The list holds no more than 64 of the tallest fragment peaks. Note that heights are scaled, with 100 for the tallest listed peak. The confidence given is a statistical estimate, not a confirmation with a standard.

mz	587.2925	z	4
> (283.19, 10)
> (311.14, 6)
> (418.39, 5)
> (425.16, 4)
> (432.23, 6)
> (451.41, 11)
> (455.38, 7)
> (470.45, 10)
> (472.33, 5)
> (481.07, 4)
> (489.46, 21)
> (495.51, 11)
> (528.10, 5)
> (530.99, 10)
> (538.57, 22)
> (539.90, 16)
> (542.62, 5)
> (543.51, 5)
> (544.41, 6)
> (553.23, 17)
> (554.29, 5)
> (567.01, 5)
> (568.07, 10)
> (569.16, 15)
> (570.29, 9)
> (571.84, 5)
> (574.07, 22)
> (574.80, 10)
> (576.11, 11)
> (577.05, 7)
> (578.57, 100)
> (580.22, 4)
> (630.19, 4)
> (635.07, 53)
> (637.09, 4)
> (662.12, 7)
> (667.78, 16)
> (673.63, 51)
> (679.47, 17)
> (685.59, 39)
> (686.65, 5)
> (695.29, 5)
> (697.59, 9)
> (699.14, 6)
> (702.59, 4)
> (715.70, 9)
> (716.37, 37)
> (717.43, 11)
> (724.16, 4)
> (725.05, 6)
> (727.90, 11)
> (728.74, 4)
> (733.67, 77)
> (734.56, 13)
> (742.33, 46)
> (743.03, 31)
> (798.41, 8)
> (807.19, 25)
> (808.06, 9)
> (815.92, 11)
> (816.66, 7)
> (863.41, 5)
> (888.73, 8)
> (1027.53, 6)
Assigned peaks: 470.45 y7++, 635.07 y10++, 685.59 y11++, 742.33 y12++, 495.51 y12+++, 815.92 y13++, 679.47 y16+++, 311.14 b2, 425.16 b3, 553.23 b4, 716.37 b5, 863.41 b6, 539.90 b8++, 283.19 a2, 489.46 b7++ or y12-H2O+++, 733.67 y17+++ or y12-H2O++, 554.29 b4 iso1, 717.43 b5 iso1
Best match: FYNQYFNTVDDFEKLFKK
Assignment confidence: 99%
Chemical formula: C113H156N24O31; Precursor mass error: +1.7 ppm; Intensity explained: 42%; Bonds covered: 8 of 17; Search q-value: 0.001; Precursor neutral mass: 2345.141 Da

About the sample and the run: Species sampled: Lathyrus oleraceus. Experimental condition: strain: k-3358 (low responsive); material: root; treatment: Rhizobium leguminosarum bv. viciae RCAM 1026 + arbuscular mycorrhizal fungi; time: 4 weeks growth; medium: non-sterile soil. Digestion: trypsin. Run on LTQ Orbitrap, fragmented with CID. MS2 resolution: low (0.5 m/z tolerance).